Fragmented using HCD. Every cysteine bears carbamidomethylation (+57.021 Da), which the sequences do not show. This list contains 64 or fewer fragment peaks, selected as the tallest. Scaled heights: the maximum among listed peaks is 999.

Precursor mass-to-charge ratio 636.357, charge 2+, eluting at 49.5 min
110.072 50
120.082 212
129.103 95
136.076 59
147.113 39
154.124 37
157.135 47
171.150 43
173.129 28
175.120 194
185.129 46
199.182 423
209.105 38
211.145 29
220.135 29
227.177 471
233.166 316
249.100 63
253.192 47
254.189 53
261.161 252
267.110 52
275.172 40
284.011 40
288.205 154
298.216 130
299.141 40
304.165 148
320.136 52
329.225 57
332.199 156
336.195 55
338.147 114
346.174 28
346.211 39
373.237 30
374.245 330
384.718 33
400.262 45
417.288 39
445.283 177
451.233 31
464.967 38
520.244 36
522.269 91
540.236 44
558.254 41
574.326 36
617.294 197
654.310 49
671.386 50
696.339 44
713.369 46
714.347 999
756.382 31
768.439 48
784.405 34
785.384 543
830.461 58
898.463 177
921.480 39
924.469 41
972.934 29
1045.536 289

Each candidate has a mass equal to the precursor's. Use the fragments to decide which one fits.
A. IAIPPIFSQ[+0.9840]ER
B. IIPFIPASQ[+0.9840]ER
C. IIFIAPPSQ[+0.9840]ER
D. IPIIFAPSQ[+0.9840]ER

The answer is C.

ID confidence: 99%
Assigned peaks: 175.120 (y1) | 304.165 (y2) | 520.244 (y4) | 617.294 (y5) | 714.347 (y6) | 785.384 (y7) | 898.463 (y8) | 1045.536 (y9) | 227.177 (b2) | 374.245 (b3) | 696.339 (y6-H2O) | 199.182 (a2) | 157.135 (internal IA-CO) | 185.129 (internal IA) | 233.166 (internal IF-CO) | 261.161 (internal IF) | 332.199 (internal FIA) | 445.283 (internal IFIA) | 540.236 (internal PPSQ[+0.9840]E) | 120.082 (Imm-F)